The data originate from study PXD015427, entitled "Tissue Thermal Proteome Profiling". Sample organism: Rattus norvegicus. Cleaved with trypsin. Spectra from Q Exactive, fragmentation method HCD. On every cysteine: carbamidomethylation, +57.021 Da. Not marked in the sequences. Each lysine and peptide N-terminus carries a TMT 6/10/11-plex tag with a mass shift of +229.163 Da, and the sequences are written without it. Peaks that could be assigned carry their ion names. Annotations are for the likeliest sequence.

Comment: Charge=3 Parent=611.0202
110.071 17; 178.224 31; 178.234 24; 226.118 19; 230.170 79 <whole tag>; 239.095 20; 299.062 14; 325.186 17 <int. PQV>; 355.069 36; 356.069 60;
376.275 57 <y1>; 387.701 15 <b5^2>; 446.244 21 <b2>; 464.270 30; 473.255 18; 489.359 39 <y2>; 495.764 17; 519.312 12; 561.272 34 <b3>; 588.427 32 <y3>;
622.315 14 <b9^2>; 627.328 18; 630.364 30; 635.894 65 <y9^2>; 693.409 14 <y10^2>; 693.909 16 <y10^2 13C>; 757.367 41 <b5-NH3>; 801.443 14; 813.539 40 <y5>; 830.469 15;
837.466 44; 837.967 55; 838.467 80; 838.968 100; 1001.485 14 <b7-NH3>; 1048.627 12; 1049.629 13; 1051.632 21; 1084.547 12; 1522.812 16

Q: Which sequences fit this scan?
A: TDDGRPFPQVIK
Assignment confidence: high

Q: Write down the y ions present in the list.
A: y1, y2, y3, y5, y9 and y10.

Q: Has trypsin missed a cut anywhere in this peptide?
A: None were missed.